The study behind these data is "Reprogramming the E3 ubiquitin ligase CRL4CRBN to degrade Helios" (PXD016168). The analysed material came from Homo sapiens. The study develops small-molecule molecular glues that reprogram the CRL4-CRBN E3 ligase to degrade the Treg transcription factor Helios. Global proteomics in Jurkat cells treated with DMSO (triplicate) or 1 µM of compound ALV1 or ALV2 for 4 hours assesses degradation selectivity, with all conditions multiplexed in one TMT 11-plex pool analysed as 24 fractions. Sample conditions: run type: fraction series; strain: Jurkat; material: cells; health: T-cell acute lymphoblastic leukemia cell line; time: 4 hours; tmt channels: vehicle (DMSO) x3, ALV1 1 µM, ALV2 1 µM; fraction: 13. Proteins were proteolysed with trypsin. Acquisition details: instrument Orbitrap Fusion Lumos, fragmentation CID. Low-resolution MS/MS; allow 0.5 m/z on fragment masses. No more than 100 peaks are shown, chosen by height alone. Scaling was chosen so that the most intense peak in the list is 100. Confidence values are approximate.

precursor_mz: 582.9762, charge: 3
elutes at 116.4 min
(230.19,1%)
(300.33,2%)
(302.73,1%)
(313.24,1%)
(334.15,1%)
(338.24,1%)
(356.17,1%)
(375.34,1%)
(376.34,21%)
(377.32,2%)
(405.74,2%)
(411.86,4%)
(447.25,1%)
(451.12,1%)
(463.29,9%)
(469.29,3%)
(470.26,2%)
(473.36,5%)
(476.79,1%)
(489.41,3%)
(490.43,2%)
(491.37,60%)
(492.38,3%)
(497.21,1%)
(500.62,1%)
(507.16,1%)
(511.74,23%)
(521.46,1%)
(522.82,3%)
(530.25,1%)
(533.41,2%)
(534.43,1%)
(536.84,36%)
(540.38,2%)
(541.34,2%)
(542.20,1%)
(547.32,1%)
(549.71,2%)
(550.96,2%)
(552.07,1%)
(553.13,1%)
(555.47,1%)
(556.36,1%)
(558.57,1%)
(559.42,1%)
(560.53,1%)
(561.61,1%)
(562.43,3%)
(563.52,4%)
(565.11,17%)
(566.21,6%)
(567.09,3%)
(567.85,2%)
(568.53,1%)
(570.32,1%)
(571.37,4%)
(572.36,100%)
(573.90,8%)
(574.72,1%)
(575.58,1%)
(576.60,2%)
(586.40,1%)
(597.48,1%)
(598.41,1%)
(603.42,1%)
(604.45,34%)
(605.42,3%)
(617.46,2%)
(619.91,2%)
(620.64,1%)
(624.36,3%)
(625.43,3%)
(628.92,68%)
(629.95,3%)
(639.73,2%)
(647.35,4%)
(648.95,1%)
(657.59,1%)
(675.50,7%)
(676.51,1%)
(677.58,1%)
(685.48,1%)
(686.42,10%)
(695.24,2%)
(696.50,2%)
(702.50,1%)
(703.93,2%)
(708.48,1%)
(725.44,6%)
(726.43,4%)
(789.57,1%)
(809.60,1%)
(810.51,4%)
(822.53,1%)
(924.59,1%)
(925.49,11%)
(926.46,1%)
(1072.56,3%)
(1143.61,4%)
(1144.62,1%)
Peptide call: [+229.1629]-M[+15.9949]AQAYDFALDK[+229.1629], probability 0.99
Modified residues: a TMT 6/10/11-plex tag on the N-terminus, oxidation on M1 and a TMT 6/10/11-plex tag on K11; Molecular formula: C73[13C]8H125N15[15N]2O23S; Precursor mass error: +0.2 ppm; Explained intensity: 69%; Bonds covered: 7 of 10; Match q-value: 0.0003; From protein: Cleavage stimulation factor subunit 3 (CSTF3, Q12996); Protein positions: 122-132
Fragment ions: 376.34 y1, 405.74 b5++, 411.86 y5++, 463.29 b6++, 469.29 y6++, 473.36 y2-H2O, 491.37 y2, 492.38 y2 isotope, 536.84 b7++, 563.52 b8-H2O++, 572.36 b8++, 604.45 y3, 605.42 y3 isotope, 619.91 b9-H2O++, 628.92 b9++, 647.35 b4, 675.50 y4, 676.51 y4 isotope, 810.51 b5, 925.49 b6, 926.46 b6 isotope, 1072.56 b7, 1143.61 b8, 1144.62 b8 isotope